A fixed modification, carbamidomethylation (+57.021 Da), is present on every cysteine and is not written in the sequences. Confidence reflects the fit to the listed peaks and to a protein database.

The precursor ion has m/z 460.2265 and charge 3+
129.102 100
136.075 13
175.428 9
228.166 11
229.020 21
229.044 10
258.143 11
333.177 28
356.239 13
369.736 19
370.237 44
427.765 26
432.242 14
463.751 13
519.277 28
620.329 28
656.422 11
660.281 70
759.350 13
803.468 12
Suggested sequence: KETEGDVTSVKDA
Conf.: 99%
Calculated mass: 1377.6624 Da
Error: -3.4 ppm
Intensity explained: 39%
Matched peaks: b2 (258.143), y3 (333.177), y4 (432.242), y5 (519.277), y6 (620.329), b6 (660.281), b7 (759.350)

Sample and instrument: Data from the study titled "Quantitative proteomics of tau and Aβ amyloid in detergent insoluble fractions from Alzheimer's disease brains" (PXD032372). The sample was prepared from Homo sapiens. Conditions of this sample: material: frontal cortex; clinical group: Alzheimer's disease. Peptides were produced with Lys-N as the protease. Spectra were acquired by HCD fragmentation; the instrument was Orbitrap Eclipse.